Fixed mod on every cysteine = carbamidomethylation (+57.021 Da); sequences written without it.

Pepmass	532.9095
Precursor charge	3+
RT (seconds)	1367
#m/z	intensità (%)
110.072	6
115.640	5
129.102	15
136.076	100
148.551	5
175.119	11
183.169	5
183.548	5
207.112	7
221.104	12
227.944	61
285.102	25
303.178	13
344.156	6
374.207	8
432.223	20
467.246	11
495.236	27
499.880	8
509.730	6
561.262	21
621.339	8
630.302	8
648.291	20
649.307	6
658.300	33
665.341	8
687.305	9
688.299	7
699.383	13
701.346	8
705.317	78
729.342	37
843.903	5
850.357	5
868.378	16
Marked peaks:
y1	175.119
y2	303.178
y3	432.223
y4	561.262
y5	648.291
y6	705.317
y7	868.378
b2	285.102
b4	495.236
b5	658.300
b6	729.342
y6-18	687.305
y6-17	688.299
y6-18^2	344.156
y7-18	850.357
b2-64	221.104
b6-64	665.341
b9-18^2	509.730
a4	467.246
a6	701.346
internal PIY	374.207
Imm-H	110.072
Imm-Y	136.076
Top hit: M[Oxidation]HPIYAYGSEEQR
Posterior probability: 98%
Not ruled out: none close
Modifications: oxidation on M1
Theoretical neutral mass: 1595.7038 Da
Precursor error: +1.8 ppm
Explained intensity: 76%
Bonds covered: 10 of 12
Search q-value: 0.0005
Precursor neutral mass: 1595.707 Da

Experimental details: The study covers Mus musculus and Heterocephalus glaber. Conditions of this sample: extract: in-gel tryptic digest. Protease for the digest: trypsin. These are HCD spectra acquired on Orbitrap Exploris 480.